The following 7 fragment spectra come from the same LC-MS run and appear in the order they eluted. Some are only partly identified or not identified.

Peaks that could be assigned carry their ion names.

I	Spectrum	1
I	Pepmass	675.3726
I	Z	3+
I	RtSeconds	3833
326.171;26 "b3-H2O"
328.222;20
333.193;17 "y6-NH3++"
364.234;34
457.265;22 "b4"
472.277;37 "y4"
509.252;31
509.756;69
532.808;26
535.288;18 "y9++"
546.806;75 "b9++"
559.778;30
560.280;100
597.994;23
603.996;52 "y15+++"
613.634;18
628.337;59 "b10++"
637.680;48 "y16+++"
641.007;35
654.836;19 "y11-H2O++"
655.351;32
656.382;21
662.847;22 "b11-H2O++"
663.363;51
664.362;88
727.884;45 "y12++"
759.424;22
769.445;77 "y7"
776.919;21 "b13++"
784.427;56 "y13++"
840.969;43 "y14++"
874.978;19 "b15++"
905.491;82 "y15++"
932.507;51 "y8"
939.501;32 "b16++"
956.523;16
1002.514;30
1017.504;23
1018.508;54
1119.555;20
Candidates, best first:
1. LTEILKQ(deam)QHYSPLPVEK (prob. 50%)
2. LTEILKQQ(deam)HYSPLPVEK (prob. 50%)
Positional isomers that this scan does not fully resolve.

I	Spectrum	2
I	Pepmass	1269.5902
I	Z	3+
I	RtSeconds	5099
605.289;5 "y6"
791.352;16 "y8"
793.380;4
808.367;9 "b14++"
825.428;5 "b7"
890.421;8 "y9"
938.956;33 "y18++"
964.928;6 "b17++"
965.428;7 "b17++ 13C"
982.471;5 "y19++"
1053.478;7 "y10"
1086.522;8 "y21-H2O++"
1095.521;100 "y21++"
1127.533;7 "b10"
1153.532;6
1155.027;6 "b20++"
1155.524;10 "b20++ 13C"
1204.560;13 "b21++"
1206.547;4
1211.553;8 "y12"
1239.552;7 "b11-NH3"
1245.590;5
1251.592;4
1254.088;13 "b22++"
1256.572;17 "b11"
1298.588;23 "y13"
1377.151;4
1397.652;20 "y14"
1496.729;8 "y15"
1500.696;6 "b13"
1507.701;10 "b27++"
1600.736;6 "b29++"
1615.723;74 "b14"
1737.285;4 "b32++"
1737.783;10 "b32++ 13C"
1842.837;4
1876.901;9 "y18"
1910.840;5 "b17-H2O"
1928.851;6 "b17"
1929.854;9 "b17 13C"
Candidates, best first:
1. SLKEHMVNGMEPFDPESPPWVVSGTYVGEGTDGKQ at M+2 (prob. 90%)
Chemical formula: C167H250N42O56S2
Calculated mass: 3803.7447 Da
Bond coverage: 16 of 34

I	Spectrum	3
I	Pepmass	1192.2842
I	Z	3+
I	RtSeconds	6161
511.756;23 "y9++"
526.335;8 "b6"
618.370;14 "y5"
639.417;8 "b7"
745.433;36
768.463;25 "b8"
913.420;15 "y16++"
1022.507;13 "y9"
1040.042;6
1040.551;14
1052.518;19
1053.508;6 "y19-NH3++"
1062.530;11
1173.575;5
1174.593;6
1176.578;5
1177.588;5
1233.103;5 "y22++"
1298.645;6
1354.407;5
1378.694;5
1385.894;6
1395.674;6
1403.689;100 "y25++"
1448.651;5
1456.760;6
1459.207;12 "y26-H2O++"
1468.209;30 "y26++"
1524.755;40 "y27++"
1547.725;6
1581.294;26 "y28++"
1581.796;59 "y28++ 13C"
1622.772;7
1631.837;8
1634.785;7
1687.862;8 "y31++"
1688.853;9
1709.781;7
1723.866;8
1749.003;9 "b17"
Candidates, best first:
1. KAGGVILEPIMNVEVVVPEEYLGDTMGDLSSRR at M+1 (prob. 90%)
Chemical formula: C155H257N41O51S2
Calculated mass: 3572.8219 Da
Bond coverage: 9 of 32

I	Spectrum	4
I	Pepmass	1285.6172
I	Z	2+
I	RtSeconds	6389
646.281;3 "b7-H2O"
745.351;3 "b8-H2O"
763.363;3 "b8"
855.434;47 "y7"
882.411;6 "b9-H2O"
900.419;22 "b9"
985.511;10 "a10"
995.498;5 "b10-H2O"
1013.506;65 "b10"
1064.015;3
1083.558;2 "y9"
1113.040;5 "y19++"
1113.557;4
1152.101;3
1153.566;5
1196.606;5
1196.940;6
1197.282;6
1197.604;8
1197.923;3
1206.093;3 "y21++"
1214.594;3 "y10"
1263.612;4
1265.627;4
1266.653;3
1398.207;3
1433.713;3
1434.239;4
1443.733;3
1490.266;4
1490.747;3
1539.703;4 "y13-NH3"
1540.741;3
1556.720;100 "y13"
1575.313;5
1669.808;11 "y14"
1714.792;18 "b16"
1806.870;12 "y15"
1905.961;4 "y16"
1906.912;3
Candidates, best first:
1. TGGEVGYVHIPNMMLDGLAEFYR at M+1 (prob. 90%)
Chemical formula: C115H173N29O34S2
Calculated mass: 2568.2141 Da
Bond coverage: 9 of 22

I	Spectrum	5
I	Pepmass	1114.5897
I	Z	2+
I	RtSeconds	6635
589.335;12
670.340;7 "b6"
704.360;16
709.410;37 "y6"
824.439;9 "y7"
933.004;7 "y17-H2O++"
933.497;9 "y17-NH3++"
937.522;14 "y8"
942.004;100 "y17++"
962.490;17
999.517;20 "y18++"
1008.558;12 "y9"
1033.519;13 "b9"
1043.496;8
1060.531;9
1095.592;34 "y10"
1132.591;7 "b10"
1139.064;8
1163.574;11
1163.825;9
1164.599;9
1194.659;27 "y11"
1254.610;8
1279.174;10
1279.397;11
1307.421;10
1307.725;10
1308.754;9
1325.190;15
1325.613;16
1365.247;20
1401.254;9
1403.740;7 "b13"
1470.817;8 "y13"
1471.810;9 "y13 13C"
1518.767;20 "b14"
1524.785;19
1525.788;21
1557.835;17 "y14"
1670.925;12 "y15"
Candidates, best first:
1. TKDPDISYIVSALDNLVAHR at M+1 (prob. 99%)
Chemical formula: C98H159N27O32
Calculated mass: 2226.1644 Da
Bond coverage: 11 of 19

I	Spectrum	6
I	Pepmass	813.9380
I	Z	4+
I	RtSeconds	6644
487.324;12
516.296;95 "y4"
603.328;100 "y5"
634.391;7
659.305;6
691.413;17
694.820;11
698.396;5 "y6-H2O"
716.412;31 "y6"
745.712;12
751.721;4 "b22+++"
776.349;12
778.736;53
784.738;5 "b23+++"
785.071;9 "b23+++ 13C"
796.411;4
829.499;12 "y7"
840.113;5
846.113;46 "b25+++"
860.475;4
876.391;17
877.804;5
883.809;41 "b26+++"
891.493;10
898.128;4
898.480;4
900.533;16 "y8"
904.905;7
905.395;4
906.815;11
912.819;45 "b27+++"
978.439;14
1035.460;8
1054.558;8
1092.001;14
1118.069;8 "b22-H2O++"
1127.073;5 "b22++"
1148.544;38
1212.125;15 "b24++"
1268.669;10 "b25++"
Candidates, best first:
1. AVADRAPLKGQELTSEEVADATVALLSPLMR at M+1 (prob. 60%)

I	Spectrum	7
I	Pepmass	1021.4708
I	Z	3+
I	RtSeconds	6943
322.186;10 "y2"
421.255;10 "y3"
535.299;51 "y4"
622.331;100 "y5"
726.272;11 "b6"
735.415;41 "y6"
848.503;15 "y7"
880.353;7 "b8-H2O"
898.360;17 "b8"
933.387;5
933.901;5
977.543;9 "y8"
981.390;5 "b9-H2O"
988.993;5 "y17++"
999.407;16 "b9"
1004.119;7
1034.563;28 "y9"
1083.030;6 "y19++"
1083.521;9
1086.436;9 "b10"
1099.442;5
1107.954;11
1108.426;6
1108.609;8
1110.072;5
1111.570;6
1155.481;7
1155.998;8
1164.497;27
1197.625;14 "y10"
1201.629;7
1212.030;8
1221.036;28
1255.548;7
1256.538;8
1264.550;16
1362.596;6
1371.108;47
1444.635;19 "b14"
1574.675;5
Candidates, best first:
1. Q(deam)MSTNYTATSSTGLQ(deam)EYYGEILSNVFR (prob. 65%)
2. QMSTN(deam)YTATSSTGLQ(deam)EYYGEILSNVFR (prob. 25%)
Positional isomers that this scan does not fully resolve.

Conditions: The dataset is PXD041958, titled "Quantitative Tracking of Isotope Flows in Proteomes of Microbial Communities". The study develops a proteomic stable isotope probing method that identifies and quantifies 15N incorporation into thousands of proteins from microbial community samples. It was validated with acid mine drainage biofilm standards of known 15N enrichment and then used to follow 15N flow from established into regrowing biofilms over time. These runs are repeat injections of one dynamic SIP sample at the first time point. Chemoautotrophic acid mine drainage biofilms grown in laboratory bioreactors with (15NH4)2SO4 as nitrogen source; whole-cell protein extract digested and analysed by LC-MS/MS on an LTQ Orbitrap Velos with Orbitrap MS2. The sample: organism: acid mine drainage microbial community; material: biofilm; time: time point 0; setting: laboratory bioreactor, 40 °C, aerobic. The sample was digested using trypsin. Data were collected with CID fragmentation on LTQ Orbitrap Velos.